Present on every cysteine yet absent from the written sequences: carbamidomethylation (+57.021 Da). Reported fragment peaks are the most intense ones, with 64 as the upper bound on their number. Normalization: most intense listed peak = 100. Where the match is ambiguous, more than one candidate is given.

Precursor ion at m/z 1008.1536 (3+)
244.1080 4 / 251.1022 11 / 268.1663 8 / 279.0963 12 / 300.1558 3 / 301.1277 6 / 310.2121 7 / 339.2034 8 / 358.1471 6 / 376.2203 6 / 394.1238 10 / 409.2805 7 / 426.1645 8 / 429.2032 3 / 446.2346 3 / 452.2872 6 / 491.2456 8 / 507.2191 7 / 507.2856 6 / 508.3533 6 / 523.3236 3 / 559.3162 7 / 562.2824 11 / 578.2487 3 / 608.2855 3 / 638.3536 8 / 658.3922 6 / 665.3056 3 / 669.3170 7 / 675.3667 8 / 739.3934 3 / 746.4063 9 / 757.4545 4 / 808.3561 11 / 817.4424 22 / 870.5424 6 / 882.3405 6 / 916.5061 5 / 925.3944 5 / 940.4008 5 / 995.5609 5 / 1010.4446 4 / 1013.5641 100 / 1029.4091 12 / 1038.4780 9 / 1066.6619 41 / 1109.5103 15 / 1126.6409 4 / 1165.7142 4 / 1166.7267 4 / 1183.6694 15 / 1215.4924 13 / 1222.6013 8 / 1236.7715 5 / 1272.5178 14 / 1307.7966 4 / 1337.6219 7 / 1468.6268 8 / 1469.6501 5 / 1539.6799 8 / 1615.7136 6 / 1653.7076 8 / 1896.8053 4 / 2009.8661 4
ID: DYFMSTHFWGPVANWGIPVAALADTQK
Posterior probability: 99%
Not ruled out: -
Modified residues: none
Molecular formula: C142H200N34O38S
Calculated mass: 3021.4483 Da
Precursor mass error: -3.1 ppm
Matched intensity: 63%
Bond coverage: 19 of 26
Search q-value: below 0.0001
Measured neutral mass: 3021.439 Da
Peak annotations:
ion	m/z
y10	1013.5641
y8	817.4424
y12	1183.6694
b10	1272.5178
b9	1215.4924
b2	279.0963
b8	1029.4091
y5	562.2824
a2	251.1022
y7	746.4063
y6	675.3667
internal PVA	268.1663
b14	1653.7076
y4	491.2456
internal PVAA	339.2034
b13	1539.6799
b22-NH3++	1222.6013
b12	1468.6268
b3	426.1645
internal IPV	310.2121
y10++	507.2856
b7	882.3405
y3	376.2203
internal NW	301.1277
internal PVAAL	452.2872
y10-H2O	995.5609
b16-NH3++	940.4008
y9	916.5061
b16	1896.8053
internal WG	244.1080
b17	2009.8661
y11	1126.6409
internal LAD	300.1558
internal PVAALA	523.3236
Looks chimeric with: VDIDEHSELALDYDVAAVPVLVVLQNGK (3+, m/z 1007.87): y4 446.2346, y5 559.3162, y6 658.3922, y7 757.4545, y8 870.5424, b8 925.3944, b9 1038.4780, y10 1066.6619, b10 1109.5103, y12 1236.7715, y13 1307.7966, b12 1337.6219, b14 1615.7136

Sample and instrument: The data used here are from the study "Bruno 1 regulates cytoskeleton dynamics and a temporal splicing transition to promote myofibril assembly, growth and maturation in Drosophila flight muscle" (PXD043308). Source species: Drosophila melanogaster. Sample conditions: material: flight muscle. Digestion: trypsin. Instrument used: Q Exactive HF. Fragmentation used: HCD.